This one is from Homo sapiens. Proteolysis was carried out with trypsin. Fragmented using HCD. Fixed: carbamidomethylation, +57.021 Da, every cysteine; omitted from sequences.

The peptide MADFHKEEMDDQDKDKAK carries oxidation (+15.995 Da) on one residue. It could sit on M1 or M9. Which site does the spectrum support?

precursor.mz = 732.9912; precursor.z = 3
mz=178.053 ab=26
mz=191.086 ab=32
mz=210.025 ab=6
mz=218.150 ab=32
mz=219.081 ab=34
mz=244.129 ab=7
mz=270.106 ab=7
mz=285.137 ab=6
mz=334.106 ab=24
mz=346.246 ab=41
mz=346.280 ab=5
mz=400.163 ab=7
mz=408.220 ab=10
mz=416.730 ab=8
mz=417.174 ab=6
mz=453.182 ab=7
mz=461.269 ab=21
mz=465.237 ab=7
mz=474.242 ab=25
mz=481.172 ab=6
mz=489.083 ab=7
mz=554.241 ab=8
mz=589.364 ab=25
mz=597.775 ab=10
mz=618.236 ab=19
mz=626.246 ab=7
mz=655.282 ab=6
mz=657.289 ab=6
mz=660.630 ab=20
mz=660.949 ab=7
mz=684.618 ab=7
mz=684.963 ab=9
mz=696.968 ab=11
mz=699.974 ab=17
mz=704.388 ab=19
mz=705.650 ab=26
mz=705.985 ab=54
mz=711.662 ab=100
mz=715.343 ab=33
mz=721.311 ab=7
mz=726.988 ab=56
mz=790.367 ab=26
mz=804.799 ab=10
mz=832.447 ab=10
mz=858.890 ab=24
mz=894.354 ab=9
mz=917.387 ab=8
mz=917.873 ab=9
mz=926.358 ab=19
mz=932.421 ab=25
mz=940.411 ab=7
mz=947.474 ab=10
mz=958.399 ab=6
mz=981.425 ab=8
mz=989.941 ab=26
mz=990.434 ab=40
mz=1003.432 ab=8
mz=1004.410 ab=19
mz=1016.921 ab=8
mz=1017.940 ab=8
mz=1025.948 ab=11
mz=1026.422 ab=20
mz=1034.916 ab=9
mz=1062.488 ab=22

Agreement with b2 at 219.081, y13++ at 790.367 and y16++ at 989.941 is found for M1 but not for M9. The location is M1: M(ox)ADFHKEEMDDQDKDKAK.

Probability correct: 99%
Assignments: 191.086 a2, 218.150 y2, 219.081 b2, 244.129 DK internal, 270.106 b3-CH4SO, 334.106 b3, 346.246 y3, 400.163 DFH internal, 408.220 y7-NH3++, 416.730 y7++, 417.174 b4-CH4SO, 453.182 a4, 461.269 y4, 465.237 y8-H2O++, 474.242 y8++, 481.172 b4, 589.364 y5, 618.236 b5, 704.388 y6, 726.988 precursor-H2O+++, 790.367 y13++, 804.799 b13++, 832.447 y7, 858.890 y14++, 926.358 b15++, 932.421 y15++, 940.411 b8-CH4SO, 947.474 y8, 981.425 y16-NH3++, 989.941 y16++, 990.434 y16++ isotope, 1004.410 b8, 1016.921 b17-H2O++, 1062.488 y9